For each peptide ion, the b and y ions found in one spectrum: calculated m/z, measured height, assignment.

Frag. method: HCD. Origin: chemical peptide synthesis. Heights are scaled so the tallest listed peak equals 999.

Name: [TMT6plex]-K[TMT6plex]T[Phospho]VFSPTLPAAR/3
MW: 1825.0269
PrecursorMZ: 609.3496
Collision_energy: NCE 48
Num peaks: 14
175.119 999 y1
207.627 20 y4 2+
246.156 110 y2
294.218 350 b1 2+
317.193 70 y3
384.725 90 b2 2+
414.246 689 y4
434.259 30 b3 2+
527.330 170 y5
628.378 140 y6
725.430 280 y7
812.462 150 y8
959.531 110 y9
1058.599 60 y10

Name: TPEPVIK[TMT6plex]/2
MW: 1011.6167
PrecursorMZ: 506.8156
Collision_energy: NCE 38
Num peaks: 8
199.108 599 b2
328.150 290 b3
343.244 330 y4 2+
376.276 899 y1
489.360 999 y2
588.428 320 y3
685.481 959 y4
814.524 150 y5

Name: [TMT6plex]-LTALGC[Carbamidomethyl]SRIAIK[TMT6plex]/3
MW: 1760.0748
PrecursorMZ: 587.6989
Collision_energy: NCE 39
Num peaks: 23
245.184 20 y2 2+
343.254 509 b1
376.276 999 y1
415.295 50 y5 2+
458.811 120 y6 2+
489.360 480 y2
515.339 410 b3
544.808 450 b8 2+
560.397 829 y3
567.337 170 y8 2+
601.350 50 b9 2+
623.879 120 y9 2+
628.423 310 b4
636.868 150 b10 2+
659.397 250 y10 2+
673.481 430 y4
685.445 280 b5
693.410 120 b11 2+
709.921 649 y11 2+
845.475 140 b6
932.507 30 b7
1133.666 50 y8
1246.750 30 y9

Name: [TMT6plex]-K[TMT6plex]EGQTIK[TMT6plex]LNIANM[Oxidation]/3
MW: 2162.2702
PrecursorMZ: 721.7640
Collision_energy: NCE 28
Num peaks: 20
166.053 783 y1
280.096 891 y2
294.218 81 b1 2+
351.133 459 y3
358.739 405 b2 2+
387.250 135 b3 2+
451.279 297 b4 2+
464.217 108 y4
501.803 378 b5 2+
558.345 378 b6 2+
578.260 81 y5
581.347 54 y8 2+
587.428 54 b1
736.974 756 b7 2+
793.516 459 b8 2+
850.537 729 b9 2+
907.079 756 b10 2+
942.598 999 b11 2+
999.619 486 b12 2+
1048.602 108 y7

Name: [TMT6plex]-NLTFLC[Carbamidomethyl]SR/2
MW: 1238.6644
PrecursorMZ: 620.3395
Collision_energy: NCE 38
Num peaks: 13
175.119 639 y1
262.151 240 y2
344.213 919 b1
422.182 120 y3
457.297 420 b2
535.266 120 y4
558.345 759 b3
682.334 220 y5
705.413 999 b4
783.382 390 y6
818.497 529 b5
896.466 300 y7
978.528 110 b6

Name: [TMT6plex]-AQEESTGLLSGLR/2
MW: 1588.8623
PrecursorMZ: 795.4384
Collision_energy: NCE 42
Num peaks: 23
175.119 999 y1
288.203 90 y2
301.207 709 b1
345.224 160 y3
429.266 509 b2
432.257 200 y4
545.341 120 y5
558.308 460 b3
658.425 60 y6
687.351 450 b4
715.446 170 y7
774.383 210 b5
816.494 110 y8
875.431 170 b6
903.526 290 y9
932.452 749 b7
1032.568 190 y10
1045.536 270 b8
1158.620 50 b9
1161.611 110 y11
1245.652 30 b10
1289.670 80 y12
1302.674 20 b11

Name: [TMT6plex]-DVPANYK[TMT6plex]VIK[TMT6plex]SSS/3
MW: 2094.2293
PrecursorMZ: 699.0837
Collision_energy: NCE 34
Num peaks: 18
345.197 999 b1
444.266 709 b2
541.318 40 b3
603.895 80 y7 2+
612.355 80 b4
623.863 320 b7 2+
637.372 260 y4
673.398 250 b8 2+
685.426 110 y8 2+
726.398 120 b5
729.940 160 b9 2+
742.448 80 y9 2+
750.456 190 y5
777.966 50 y10 2+
826.493 639 y11 2+
849.524 170 y6
876.027 230 y12 2+
889.462 40 b6

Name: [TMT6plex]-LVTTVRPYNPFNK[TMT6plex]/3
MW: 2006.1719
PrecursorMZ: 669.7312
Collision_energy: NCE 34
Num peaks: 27
343.254 779 b1
367.724 300 y4 2+
376.276 360 y1
424.745 50 y5 2+
442.323 380 b2
450.297 739 b6 2+
490.319 559 y2
543.370 160 b3
554.803 100 y7 2+
580.355 70 b8 2+
632.854 60 y8 2+
637.387 629 y3
644.418 330 b4
682.388 90 y9 2+
685.903 40 b10 2+
732.912 150 y10 2+
734.440 999 y4
743.486 210 b5
759.438 90 b11 2+
783.435 529 y11 2+
816.459 170 b12 2+
832.970 979 y12 2+
848.483 190 y5
899.588 40 b6
1011.546 50 y6
1108.599 320 y7
1273.747 50 b9

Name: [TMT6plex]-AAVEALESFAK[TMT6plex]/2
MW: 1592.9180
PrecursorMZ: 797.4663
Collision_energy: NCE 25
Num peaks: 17
301.207 589 b1
372.244 659 b2
376.276 879 y1
447.313 679 y2
471.313 999 b3
594.381 390 y3
600.355 859 b4
671.393 699 b5
681.413 999 y4
784.477 759 b6
810.456 689 y5
913.519 719 b7
923.540 400 y6
994.577 589 y7
1000.551 210 b8
1123.620 519 y8
1218.657 240 b10

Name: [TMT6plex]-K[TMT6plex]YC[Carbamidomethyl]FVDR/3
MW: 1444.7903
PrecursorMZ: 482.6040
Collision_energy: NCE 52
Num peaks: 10
175.119 999 y1
290.146 80 y2
294.218 140 b1 2+
375.749 130 b2 2+
389.214 60 y3
455.765 90 b3 2+
536.283 50 y4
587.428 20 b1
696.313 30 y5
859.377 30 y6

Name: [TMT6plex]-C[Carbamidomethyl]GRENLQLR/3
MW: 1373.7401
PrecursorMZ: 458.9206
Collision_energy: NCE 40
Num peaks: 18
175.119 999 y1
288.203 210 y2
302.165 100 b3 2+
366.687 40 b4 2+
390.201 210 b1
416.262 250 y3
423.708 480 b5 2+
447.222 160 b2
480.250 150 b6 2+
493.281 100 y8 2+
529.346 190 y4
544.279 310 b7 2+
643.389 200 y5
732.366 20 b4
772.431 180 y6
846.409 20 b5
959.493 30 b6
1087.552 30 b7

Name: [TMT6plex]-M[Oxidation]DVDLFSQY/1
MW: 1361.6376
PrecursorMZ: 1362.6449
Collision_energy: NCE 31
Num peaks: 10
310.140 30 y2
377.206 130 b1
492.233 470 b2
544.240 30 y4
591.301 200 b3
706.328 999 b4
819.412 589 b5
966.480 460 b6
1053.512 180 b7
1181.571 220 b8

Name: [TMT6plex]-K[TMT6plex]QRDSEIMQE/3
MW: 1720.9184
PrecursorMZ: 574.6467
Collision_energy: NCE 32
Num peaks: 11
148.060 180 y1
276.119 120 y2
294.218 20 b1 2+
407.159 40 y3
436.298 20 b3 2+
493.811 170 b4 2+
537.327 20 b5 2+
601.848 799 b6 2+
658.390 869 b7 2+
723.911 999 b8 2+
787.940 240 b9 2+

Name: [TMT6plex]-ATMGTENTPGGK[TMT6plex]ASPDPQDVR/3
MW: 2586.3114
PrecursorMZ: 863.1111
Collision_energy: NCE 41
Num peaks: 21
175.119 220 y1
274.187 949 y2
301.207 160 b1
389.214 30 y3
402.255 130 b2
533.295 80 b3
590.317 80 b4
614.326 999 y5
691.365 70 b5
776.918 20 y13 2+
802.429 50 b12 2+
820.407 100 b6
826.405 20 y7
837.948 20 b13 2+
881.464 20 b14 2+
913.437 20 y8
934.450 90 b7
984.474 10 y9
987.504 50 b16 2+
1035.498 50 b8
1246.594 10 b11